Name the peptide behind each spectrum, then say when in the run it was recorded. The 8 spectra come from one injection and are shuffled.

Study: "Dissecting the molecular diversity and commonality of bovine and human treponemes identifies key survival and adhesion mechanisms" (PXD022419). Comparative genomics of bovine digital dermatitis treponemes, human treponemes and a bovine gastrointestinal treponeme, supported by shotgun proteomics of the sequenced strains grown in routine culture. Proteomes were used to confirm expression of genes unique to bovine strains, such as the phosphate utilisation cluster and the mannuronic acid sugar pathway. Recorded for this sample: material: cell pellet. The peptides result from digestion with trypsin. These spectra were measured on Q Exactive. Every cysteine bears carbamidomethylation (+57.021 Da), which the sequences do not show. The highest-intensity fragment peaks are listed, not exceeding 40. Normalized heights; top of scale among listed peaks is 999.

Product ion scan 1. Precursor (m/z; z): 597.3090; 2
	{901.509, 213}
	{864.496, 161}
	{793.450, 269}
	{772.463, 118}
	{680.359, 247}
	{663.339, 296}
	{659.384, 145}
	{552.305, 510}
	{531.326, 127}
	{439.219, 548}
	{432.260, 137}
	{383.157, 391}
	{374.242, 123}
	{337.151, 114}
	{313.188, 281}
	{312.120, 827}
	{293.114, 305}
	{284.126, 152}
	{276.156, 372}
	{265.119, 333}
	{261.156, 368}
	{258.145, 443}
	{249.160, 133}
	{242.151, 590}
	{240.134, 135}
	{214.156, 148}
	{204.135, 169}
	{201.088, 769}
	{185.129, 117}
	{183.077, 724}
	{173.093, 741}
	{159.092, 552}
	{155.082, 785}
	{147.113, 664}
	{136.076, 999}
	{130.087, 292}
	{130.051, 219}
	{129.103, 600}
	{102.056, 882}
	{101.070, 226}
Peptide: EAEALQLYEK (confidence 99%)
Peak labels: 101.07 (imm. Q), 102.06 (a1+), 129.10 (y1-H2O+), 130.09 (y1-NH3+), 136.08 (imm. Y), 147.11 (y1+), 173.09 (a2+), 183.08 (b2-H2O+), 185.13 (AL internal), 201.09 (b2+), 214.16 (LQ-CO internal), 242.15 (LQ internal), 258.15 (y2-H2O+), 265.12 (YE-CO internal), 276.16 (y2+), 293.11 (YE internal), 312.12 (b3-H2O+), 313.19 (ALQ internal), 383.16 (b4-H2O+), 439.22 (y3+), 552.31 (y4+), 663.34 (y5-NH3+), 680.36 (y5+), 793.45 (y6+), 864.50 (y7+)
Recorded at 41.5 min

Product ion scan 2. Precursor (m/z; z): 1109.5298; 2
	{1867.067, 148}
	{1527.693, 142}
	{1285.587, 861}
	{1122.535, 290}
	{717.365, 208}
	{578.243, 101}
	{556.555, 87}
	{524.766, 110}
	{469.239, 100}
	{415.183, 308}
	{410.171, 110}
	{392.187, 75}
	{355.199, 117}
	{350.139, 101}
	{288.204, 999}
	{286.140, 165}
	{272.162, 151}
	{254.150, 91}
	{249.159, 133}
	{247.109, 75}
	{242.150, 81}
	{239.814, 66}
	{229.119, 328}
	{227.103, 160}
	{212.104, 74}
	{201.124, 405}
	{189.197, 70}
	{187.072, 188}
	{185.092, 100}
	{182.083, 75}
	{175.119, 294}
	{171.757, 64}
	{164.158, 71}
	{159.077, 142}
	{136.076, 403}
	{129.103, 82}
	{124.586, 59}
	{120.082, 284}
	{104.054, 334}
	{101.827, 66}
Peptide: DLGEYLEIYNQYWQDIR (confidence 99%)
Peak labels: 136.08 (imm. Y), 159.08 (GE-CO internal), 175.12 (y1+), 187.07 (GE internal), 201.12 (a2+), 229.12 (b2+), 286.14 (b3+), 288.20 (y2+), 415.18 (b4+), 578.24 (b5+), 717.37 (y5+), 1122.54 (y8+), 1285.59 (y9+), 1527.69 (y11+)
Recorded at 88.0 min

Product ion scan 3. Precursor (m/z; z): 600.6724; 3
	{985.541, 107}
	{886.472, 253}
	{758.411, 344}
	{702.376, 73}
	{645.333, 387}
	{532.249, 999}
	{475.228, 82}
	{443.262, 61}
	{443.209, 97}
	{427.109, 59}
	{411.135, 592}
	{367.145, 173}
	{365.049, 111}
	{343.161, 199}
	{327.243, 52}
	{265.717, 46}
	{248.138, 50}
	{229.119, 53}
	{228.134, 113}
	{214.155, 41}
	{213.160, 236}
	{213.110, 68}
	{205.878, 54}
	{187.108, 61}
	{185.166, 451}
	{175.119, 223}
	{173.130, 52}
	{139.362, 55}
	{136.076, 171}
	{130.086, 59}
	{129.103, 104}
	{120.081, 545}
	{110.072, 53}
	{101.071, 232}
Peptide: VIIDVQFVQLLGGNER (confidence 99%)
Peak labels: 101.07 (imm. Q), 120.08 (imm. F), 175.12 (y1+), 185.17 (a2+), 213.16 (b2+), 228.13 (VQ internal), 229.12 (ID internal), 343.16 (DVQ internal), 475.23 (y4+), 532.25 (y5+), 645.33 (y6+), 758.41 (y7+), 886.47 (y8+), 985.54 (y9+)
Recorded at 74.8 min

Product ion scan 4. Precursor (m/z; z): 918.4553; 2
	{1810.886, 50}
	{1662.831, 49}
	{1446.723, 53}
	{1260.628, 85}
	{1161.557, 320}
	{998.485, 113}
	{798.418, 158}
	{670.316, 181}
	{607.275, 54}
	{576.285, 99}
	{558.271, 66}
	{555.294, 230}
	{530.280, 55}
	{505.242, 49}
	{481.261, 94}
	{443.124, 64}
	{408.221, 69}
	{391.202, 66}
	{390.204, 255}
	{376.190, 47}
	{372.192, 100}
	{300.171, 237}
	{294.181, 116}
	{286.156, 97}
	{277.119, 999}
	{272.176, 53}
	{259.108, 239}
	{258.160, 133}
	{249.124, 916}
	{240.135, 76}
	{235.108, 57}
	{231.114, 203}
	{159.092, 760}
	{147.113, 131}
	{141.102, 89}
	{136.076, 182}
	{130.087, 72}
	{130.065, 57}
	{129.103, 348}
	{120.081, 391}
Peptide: EFLWVYAEKDFNFK (confidence 99%)
Peak labels: 120.08 (imm. F), 129.10 (y1-H2O+), 130.09 (y1-NH3+), 136.08 (imm. Y), 147.11 (y1+), 159.09 (imm. W), 235.11 (YA internal), 249.12 (a2+), 258.16 (WV-CO internal), 259.11 (b2-H2O+), 272.18 (LW-CO internal), 277.12 (b2+), 286.16 (WV internal), 294.18 (y2+), 300.17 (LW internal), 372.19 (b3-H2O+), 390.20 (b3+), 391.20 (y3-NH3+), 408.22 (y3+), 505.24 (KDFN internal), 555.29 (y4+), 558.27 (b4-H2O+), 576.29 (b4+), 670.32 (y5+), 798.42 (y6+), 998.49 (y8+), 1161.56 (y9+), 1260.63 (y10+), 1446.72 (y11+)
Recorded at 69.2 min

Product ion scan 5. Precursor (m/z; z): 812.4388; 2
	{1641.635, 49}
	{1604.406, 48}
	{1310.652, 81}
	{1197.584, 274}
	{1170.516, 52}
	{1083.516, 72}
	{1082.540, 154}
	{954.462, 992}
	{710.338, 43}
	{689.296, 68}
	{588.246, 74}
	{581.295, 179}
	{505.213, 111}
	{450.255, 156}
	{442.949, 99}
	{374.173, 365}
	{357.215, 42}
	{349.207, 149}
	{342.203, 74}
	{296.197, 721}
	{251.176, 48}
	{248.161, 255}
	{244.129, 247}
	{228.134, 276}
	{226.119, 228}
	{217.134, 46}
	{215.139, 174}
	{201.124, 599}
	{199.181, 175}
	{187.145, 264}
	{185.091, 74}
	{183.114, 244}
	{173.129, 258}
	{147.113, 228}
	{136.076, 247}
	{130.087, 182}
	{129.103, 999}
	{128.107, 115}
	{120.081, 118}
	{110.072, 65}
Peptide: VTILDKPFEMTTTK (confidence 99%)
Peak labels: 120.08 (imm. F), 129.10 (y1-H2O+), 130.09 (y1-NH3+), 147.11 (y1+), 173.13 (a2+), 183.11 (b2-H2O+), 187.15 (TI-CO internal), 201.12 (b2+), 215.14 (TI internal), 244.13 (DK internal), 248.16 (y2+), 296.20 (b3-H2O+), 342.20 (ILD internal), 349.21 (y3+), 357.22 (LDK internal), 374.17 (PFE internal), 450.26 (y4+), 505.21 (PFEM internal), 581.30 (y5+), 710.34 (y6+), 954.46 (y8+), 1082.54 (y9+), 1197.58 (y10+), 1310.65 (y11+)
Recorded at 49.7 min

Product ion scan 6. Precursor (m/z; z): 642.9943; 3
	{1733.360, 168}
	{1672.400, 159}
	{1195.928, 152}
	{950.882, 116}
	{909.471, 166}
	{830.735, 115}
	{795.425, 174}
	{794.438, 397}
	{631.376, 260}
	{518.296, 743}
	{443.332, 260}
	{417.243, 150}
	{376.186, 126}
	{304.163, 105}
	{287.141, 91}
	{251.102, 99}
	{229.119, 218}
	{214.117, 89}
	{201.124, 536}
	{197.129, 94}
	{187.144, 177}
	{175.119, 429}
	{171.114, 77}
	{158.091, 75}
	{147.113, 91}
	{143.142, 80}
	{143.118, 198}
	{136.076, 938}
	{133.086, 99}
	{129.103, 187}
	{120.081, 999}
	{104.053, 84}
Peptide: LDFMQNVGLDYLTLER (confidence 99%)
Peak labels: 104.05 (imm. M), 120.08 (imm. F), 136.08 (imm. Y), 143.12 (GL-CO internal), 158.09 (y1-NH3+), 171.11 (GL internal), 175.12 (y1+), 201.12 (a2+), 214.12 (NV internal), 229.12 (b2+), 304.16 (y2+), 376.19 (b3+), 417.24 (y3+), 518.30 (y4+), 631.38 (y5+), 794.44 (y6+), 909.47 (y7+)
Recorded at 77.6 min

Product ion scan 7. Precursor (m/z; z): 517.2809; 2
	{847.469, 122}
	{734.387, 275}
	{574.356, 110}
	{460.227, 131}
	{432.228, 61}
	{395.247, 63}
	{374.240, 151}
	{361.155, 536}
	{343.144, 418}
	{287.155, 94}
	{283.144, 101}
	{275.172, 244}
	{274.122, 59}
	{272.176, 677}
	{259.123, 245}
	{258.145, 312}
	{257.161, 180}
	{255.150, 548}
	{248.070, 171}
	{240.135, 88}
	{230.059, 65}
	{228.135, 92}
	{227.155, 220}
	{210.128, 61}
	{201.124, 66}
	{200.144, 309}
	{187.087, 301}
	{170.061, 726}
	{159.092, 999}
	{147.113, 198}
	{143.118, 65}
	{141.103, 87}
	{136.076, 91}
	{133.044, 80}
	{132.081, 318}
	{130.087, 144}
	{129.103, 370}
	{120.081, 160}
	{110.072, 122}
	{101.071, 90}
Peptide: WICSLVQK (confidence 99%)
Peak labels: 101.07 (imm. Q), 129.10 (y1-H2O+), 130.09 (y1-NH3+), 133.04 (imm. C(cam)), 147.11 (y1+), 159.09 (imm. W), 257.16 (y2-H2O+), 258.15 (y2-NH3+), 272.18 (a2+), 275.17 (y2+), 343.14 (ICS-H2O internal), 361.16 (ICS internal), 374.24 (y3+), 574.36 (y5+), 734.39 (y6+), 847.47 (y7+)
Recorded at 44.6 min

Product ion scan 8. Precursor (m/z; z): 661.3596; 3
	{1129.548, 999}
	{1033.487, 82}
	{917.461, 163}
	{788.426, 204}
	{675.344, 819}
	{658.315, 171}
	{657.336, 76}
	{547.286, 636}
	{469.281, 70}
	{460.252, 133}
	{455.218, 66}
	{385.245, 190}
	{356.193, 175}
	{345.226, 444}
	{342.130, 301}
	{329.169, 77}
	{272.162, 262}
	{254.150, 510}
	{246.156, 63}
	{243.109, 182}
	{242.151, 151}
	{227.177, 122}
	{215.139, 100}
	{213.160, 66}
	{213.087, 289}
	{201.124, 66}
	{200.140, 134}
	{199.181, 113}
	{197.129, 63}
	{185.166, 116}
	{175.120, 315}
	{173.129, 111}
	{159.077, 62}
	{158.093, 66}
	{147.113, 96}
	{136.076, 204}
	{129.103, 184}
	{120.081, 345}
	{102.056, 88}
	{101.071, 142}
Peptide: ASIILQNLPDEIQSDVAR (confidence 99%)
Peak labels: 101.07 (imm. Q), 102.06 (imm. E), 158.09 (y1-NH3+), 159.08 (b2+), 173.13 (SI-CO internal), 175.12 (y1+), 199.18 (II-CO internal), 201.12 (SI internal), 213.09 (PD internal), 227.18 (II internal), 242.15 (LQ internal), 243.11 (QN internal), 246.16 (y2+), 254.15 (b3-H2O+), 272.16 (b3+), 329.17 (y6-H2O++), 342.13 (PDE internal), 345.23 (y3+), 356.19 (LQN internal), 385.25 (b4+), 455.22 (LPDE internal), 460.25 (y4+), 469.28 (ILQN internal), 547.29 (y5+), 657.34 (y6-H2O+), 658.32 (y6-NH3+), 675.34 (y6+), 788.43 (y7+), 917.46 (y8+), 1129.55 (y10+)
Recorded at 65.1 min